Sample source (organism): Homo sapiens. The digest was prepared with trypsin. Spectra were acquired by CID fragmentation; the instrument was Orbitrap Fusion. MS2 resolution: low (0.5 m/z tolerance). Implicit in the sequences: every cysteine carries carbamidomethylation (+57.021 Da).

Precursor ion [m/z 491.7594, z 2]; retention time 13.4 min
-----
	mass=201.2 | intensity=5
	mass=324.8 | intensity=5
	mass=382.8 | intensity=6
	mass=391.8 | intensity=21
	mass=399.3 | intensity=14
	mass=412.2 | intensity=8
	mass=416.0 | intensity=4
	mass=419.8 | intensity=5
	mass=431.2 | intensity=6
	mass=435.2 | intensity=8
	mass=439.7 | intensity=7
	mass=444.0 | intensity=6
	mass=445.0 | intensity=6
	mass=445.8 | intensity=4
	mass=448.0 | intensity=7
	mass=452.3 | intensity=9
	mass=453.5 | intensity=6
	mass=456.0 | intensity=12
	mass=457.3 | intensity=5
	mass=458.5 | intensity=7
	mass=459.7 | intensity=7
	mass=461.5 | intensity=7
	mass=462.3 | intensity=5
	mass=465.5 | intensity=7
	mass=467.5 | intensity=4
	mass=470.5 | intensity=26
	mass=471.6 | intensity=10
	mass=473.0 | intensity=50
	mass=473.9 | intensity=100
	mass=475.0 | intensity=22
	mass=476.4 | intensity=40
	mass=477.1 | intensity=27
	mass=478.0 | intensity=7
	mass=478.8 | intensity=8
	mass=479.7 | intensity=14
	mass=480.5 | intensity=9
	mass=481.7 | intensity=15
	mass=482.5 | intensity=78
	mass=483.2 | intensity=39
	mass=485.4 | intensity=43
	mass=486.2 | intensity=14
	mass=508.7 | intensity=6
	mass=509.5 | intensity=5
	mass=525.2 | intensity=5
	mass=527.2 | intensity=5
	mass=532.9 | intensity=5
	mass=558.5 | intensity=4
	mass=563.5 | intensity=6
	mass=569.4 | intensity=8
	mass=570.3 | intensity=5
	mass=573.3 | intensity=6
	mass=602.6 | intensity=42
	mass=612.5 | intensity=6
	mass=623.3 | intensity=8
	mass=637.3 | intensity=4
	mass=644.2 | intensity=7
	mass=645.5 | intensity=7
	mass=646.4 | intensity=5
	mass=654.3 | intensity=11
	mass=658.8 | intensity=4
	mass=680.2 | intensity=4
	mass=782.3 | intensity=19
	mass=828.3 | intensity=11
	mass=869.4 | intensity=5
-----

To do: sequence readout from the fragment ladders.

The 2+ precursor ion, m/z 491.7594, has neutral mass 981.504 Da.

Stepping through the y ions from the C-terminus, beginning from water plus a proton (19.018):
y? 525.2: +506.2 = a gap, left open
y? 654.3: +129.1 = E
y? 782.3: +128.0 = K/Q
y? 869.4: +87.1 = S
Gap from the last y ion to MH+: 113.1 = L/I

Beginning at a proton (1.007), read the b ions from the N-terminus:
b2 201.2: +200.2 = a gap, perhaps A + E, or L/I + S, or T + V
b? 828.3: +627.1 = a gap, left open
Gap from the last b ion to MH+ - H2O: 136.2 = a gap, left open

Between the cleavages of b 828.3 and y 525.2, by the precursor mass: 370.0 = a gap, left open

Putting the steps together: LS(K/Q)E[gap 370.0][gap 136.2]. This is not a full sequence. Each L may be isoleucine.

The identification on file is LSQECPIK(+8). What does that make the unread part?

370.0: C(cam)PI, 370.167 by calculation
136.2: K(+8), 136.109 by calculation
Peptide mass: 981.504 Da (calculated).

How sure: confident
Annotated peaks: 201.2 b_2; 391.8 y_6++; 435.2 y_7++; 482.5 p-H2O++; 525.2 y_4; 637.3 y_5-NH3; 654.3 y_5; 782.3 y_6; 828.3 b_7; 869.4 y_7